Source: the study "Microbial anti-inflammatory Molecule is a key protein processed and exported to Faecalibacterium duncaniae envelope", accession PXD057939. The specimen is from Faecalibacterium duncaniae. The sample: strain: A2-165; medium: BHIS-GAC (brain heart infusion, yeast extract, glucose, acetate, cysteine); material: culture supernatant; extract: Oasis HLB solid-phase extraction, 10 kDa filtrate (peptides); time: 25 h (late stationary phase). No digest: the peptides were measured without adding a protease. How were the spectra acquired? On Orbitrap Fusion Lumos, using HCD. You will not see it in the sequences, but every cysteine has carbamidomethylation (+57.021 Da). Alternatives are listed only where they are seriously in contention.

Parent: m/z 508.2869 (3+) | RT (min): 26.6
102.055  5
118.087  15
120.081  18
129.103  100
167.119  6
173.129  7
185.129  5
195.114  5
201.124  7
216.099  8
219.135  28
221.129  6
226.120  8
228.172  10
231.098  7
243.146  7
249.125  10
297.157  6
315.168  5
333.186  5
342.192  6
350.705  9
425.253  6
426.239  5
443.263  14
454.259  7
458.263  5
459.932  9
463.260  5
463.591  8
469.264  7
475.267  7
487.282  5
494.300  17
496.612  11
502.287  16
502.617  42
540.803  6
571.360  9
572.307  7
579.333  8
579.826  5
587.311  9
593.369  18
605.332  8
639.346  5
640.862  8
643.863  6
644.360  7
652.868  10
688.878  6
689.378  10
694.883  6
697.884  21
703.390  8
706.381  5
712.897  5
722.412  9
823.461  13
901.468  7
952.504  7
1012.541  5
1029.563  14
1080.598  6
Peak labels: y1 (118.087), y2 (219.135), y4 (494.300), y5 (593.369), y6 (722.412), y7 (823.461), y8 (952.504), y9 (1080.598), y9++ (540.803), y11++ (640.862), y12++ (697.884), b2 (243.146), b4 (443.263), b5 (571.360), b6++ (350.705), b9 (1029.563), b10++ (579.333), b11++ (652.868), b12++ (703.390), y2-H2O (201.124), y12-H2O++ (688.878), b2-NH3 (226.120), b4-H2O (425.253), b4-NH3 (426.239), b6-NH3++ (342.192), b9-NH3 (1012.541), b11-H2O++ (643.863), b11-NH3++ (644.360), b12-NH3++ (694.883), prec-H2O+++ (502.287), prec-NH3+++ (502.617), int(NT) (216.099), int(FT-CO) (221.129), int(VK) (228.172), int(ET) (231.098), int(FT) (249.125), int(NTV-H2O) (297.157), int(NTV) (315.168), int(TVKE) (458.263), E immonium (102.055), F immonium (120.081), y12-H2O++ M+1 (689.378)
Peptide call: KNTVKETEVKFTV [0.99]
Chemical formula: C68H115N17O22
Precursor mass error: -0.9 ppm
Backbone bonds with an ion: 11 of 12
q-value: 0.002
Source protein: Microbial anti-inflammatory molecule (FAEPRAA2165_01342, C7H4X2)
Position in protein: 123-135
Organism: Faecalibacterium duncaniae
Order not fixed by the main ion series: T3-V4